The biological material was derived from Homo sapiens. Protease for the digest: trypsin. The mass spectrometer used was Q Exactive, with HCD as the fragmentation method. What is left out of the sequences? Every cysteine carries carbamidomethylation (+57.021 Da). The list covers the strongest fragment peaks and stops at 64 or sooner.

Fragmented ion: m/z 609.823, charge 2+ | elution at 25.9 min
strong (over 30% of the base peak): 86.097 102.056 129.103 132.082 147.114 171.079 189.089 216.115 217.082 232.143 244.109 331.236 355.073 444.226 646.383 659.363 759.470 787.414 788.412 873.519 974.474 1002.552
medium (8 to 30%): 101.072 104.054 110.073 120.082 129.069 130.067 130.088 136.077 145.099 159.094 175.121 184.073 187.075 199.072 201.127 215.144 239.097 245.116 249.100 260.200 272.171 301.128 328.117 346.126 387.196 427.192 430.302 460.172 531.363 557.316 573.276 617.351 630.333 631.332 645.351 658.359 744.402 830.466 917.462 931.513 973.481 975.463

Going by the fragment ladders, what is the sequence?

The precursor appears at m/z 609.823 with charge 2+; its neutral mass is 1217.631 Da.

y fragments, read from the C-terminus, starting with one water and one proton (19.018):
y1 147.114: +128.096 = K
y2 260.200: +113.086 = L/I
y3 331.236: +71.036 = A
y4 430.302: +99.066 = V
y5 531.363: +101.061 = T
y6 646.383: +115.020 = D
y7 759.470: +113.087 = L/I
y8 873.519: +114.049 = N
y9 1002.552: +129.033 = E
What remains between the final y ion and the whole peptide (MH+)? 216.09 = possibly D + T, or E + S (order not shown)

Starting from a proton (1.007), the b series reads from the N-terminus:
b2 217.082: +216.075 = possibly D + T, or E + S (order not shown)
b3 346.126: +129.044 = E
b4 460.172: +114.046 = N

Result: <216.075>ENLDTVALK, incomplete where a mass is shown. L = Leu or Ile.

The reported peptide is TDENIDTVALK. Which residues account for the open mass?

216.075: TD, 216.075 by calculation
Peptide mass: 1217.614 Da (calculated).

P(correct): 99%
Peak assignments: 147.114 -> y1, 260.200 -> y2, 331.236 -> y3, 430.302 -> y4, 531.363 -> y5, 646.383 -> y6, 759.470 -> y7, 873.519 -> y8, 1002.552 -> y9, 217.082 -> b2, 346.126 -> b3, 460.172 -> b4, 129.103 -> y1-18, 130.088 -> y1-17, 199.072 -> b2-18, 328.117 -> b3-18, 189.089 -> a2, 86.097 -> imm(L/I), 102.056 -> imm(E)